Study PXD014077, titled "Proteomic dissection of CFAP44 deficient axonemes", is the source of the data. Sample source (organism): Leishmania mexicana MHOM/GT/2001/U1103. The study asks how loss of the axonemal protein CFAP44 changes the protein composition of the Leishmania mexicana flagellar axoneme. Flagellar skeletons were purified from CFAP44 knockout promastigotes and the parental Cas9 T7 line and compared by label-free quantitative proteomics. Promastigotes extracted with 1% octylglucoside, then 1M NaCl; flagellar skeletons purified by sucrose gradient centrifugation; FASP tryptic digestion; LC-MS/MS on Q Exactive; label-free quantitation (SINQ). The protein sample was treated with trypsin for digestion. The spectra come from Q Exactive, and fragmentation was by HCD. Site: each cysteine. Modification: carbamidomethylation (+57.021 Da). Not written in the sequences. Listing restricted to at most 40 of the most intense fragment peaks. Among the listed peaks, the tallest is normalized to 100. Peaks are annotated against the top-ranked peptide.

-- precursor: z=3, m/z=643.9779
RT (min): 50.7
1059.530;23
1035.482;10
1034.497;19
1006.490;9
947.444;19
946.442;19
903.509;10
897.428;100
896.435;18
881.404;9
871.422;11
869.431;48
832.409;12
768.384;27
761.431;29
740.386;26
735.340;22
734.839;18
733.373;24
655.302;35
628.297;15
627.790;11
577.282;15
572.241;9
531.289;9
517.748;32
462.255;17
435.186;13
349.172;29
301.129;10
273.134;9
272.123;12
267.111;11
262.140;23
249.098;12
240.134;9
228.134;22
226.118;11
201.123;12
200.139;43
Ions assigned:
ion	m/z
y_2	262.140
y_3	349.172
y_4	462.255
y_5	577.282
y_7	733.373
y_8	896.435
b_5	655.302
b_6	768.384
b_7	897.428
b_8++	517.748
b_10++	627.790
b_12++	734.839
a_6	740.386
a_7	869.431
internal-LS	201.123
internal-GVD	272.123
internal-HY-CO	273.134
internal-HY	301.129
internal-YGVD	435.186
b_10++ isotope	628.297
b_12++ isotope	735.340
Rank 1: RFYMGLEHYGVDLSDK - 0.99
Molecular formula: C87H128N22O26S | Share of listed intensity explained: 64% | Cleavages seen: 10 of 15 | Source protein: EF-hand domain-containing protein (LMXM_36_3620, E9ATE1) | Organism: Leishmania mexicana | Stretches of unproven order: R1-G5, D15-K16